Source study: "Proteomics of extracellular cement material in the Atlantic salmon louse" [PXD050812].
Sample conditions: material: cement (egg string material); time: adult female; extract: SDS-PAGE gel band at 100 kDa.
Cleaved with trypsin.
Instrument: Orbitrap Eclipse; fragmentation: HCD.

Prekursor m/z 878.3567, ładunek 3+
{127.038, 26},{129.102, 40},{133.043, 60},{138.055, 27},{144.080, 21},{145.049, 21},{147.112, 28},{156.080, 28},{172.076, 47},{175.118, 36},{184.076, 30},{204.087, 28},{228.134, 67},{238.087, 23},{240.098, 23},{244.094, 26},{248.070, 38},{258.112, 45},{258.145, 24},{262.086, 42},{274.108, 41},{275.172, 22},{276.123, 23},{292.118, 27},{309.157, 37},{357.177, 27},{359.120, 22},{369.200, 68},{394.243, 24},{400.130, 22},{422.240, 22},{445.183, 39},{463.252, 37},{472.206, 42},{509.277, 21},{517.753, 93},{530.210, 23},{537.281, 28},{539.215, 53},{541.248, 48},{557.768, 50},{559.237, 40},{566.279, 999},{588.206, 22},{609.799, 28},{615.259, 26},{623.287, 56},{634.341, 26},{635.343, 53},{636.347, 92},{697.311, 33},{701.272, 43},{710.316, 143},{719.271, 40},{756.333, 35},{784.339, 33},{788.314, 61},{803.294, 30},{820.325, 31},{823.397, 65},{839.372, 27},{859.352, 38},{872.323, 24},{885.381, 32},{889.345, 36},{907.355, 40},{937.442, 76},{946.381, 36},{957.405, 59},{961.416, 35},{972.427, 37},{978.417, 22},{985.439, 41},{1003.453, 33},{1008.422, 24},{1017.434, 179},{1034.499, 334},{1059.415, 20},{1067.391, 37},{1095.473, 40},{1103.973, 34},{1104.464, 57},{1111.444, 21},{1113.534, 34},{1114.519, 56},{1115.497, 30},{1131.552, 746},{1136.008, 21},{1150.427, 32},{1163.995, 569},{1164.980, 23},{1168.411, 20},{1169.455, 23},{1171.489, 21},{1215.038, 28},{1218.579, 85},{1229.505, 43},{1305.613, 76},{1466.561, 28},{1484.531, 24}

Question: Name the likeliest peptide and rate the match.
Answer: LNEDSC(cam)TSC(cam)TC(cam)SSPPNLSC(cam)STQK - very strong

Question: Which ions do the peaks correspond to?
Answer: 566.279 y10^2 | 1131.552 y10 | 1034.499 y9 | 710.316 y6 | 517.753 y9^2 | 1218.579 y11 | 1305.613 y12 | 937.442 y8 | 228.134 b2 | 823.397 y7 | 133.043 immonium C(cam) | 1114.519 y10-NH3 | 623.287 y5 | 557.768 y10-NH3^2 | 262.086 internal C(cam)T | 472.206 b4 | 129.102 y1-H2O | 719.271 b6 | 907.355 b8 | 559.237 b5 | 248.070 internal SC(cam) | 1067.391 b9 | 463.252 y4 | 309.157 internal PPN | 889.345 b8-H2O | 1113.534 y10-H2O | 1150.427 b10-H2O | 820.325 b7 | 803.294 b7-NH3 | 609.799 y11^2 | 147.112 y1 | 357.177 b3 | 244.094 internal NE | 1484.531 b13-H2O | 258.145 y2-NH3 | 422.240 internal PPNL | 359.120 internal NED | 275.172 y2 | 509.277 internal PPNLS | 1168.411 b10

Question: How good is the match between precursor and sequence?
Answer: The computed m/z is 878.3576; the error is therefore -1.0 ppm.

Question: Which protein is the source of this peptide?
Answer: BPTI/Kunitz inhibitor domain-containing protein (A0A0K2V3B3), residues 1261 to 1283; it is shared, with other genes numbering 1.

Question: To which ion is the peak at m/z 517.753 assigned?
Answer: Assignment for m/z 517.753: y9^2, i.e. the last 9 residues (PNLSCSTQK), charge 2+.